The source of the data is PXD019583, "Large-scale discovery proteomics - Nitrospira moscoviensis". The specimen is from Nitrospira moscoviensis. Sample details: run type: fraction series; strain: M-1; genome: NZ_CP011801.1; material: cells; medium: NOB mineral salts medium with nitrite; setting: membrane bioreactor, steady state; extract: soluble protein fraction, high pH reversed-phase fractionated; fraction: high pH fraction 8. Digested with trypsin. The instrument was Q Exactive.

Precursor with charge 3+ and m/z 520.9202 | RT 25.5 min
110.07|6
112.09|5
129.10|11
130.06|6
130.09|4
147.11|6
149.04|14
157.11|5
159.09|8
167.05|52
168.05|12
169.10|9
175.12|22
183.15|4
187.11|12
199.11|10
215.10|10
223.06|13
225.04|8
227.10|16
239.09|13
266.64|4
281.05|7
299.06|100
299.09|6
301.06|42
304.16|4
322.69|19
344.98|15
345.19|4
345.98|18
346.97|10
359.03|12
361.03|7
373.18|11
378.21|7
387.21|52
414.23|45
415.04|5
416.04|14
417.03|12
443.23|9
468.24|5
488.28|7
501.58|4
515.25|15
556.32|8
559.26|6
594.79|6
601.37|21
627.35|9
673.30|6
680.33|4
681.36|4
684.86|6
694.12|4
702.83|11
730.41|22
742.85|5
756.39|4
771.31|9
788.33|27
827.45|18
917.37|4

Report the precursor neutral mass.
1559.739 Da; that is (m/z − 1.00728) times 3.

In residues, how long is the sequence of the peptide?
Its length is 12 residues.

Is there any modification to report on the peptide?
No, there is none to report.

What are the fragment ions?
112.09 immonium R-NH3 | 157.11 y1-H2O | 159.09 immonium W | 175.12 y1 | 304.16 y2 | 322.69 y5++ | 345.19 a3 | 373.18 b3 | 378.21 y6-H2O++ | 387.21 y6++ | 443.23 y3-NH3 | 515.25 precursor-NH3+++ | 556.32 y4-NH3 | 559.26 b4 | 594.79 y9++ | 627.35 y5-NH3 | 673.30 b5 | 702.83 y11++ | 771.31 b6-NH3 | 788.33 b6 | 917.37 b7

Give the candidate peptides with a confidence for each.
RSEWNDEAIRER, near certain

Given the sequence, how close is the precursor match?
Theoretical m/z = 520.9220, thus error = -3.4 ppm.

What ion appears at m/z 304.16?
At m/z 304.16: y2, corresponding to the last 2 residues (ER), charge 1+.